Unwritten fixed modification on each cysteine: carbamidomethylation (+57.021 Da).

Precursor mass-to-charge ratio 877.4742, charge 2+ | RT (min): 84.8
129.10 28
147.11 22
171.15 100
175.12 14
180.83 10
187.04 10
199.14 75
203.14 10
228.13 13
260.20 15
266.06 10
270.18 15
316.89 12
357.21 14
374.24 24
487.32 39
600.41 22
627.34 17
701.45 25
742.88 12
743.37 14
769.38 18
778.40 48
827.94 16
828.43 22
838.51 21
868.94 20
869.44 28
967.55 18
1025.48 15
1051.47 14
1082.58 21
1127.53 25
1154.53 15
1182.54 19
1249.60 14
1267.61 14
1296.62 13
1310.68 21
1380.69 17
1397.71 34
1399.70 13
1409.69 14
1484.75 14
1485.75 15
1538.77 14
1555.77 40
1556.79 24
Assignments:
147.11  y_1 +K
260.20  y_2 +L
374.24  y_3 +N
487.32  y_4 +L
600.41  y_5 +I
701.45  y_6 +T
838.51  y_7 +H
967.55  y_8 +E
1082.58  y_9 +D
1310.68  y_11 +DL
1397.71  y_12 +S
1484.75  y_13 +S
742.88  y_13^2
1555.77  y_14 +A
778.40  y_14^2
827.94  y_15^2 +V
199.14  b_2 +VV
270.18  b_3 +A
357.21  b_4 +S
1154.53  b_11
1267.61  b_12 +I
1380.69  b_13 +L
129.10  y_1-18
1538.77  y_14-17
769.38  b_8-18
1249.60  b_12-18
171.15  a_2
868.94  parent-17^2
228.13  int(LN)
743.37  y_13^2 13C
828.43  y_15^2 13C
869.44  parent-17^2 13C
1485.75  y_13 13C
Top candidate: VVASSDLDEHTILNLK
P(correct): 0.99
Close rivals: nothing close
PTMs: none; Theoretical neutral mass: 1752.9258 Da; Precursor error: +4.6 ppm; Matched intensity: 79%; Bonds covered: 14 of 15; Source protein: Nicotinate phosphoribosyltransferase (BATR1942_13725, A0ABM5M0H2); Precursor neutral mass: 1752.934 Da

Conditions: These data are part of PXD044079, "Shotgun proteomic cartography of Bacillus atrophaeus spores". The sample is from Bacillus atrophaeus ATCC 9372. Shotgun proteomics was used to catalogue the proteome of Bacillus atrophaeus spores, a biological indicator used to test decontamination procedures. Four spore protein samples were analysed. The sample: strain: ATCC 9372; material: spores; extract: SDS-PAGE single band, trypsin digest. The peptides come from proteins digested with trypsin. These spectra were measured on Q Exactive HF.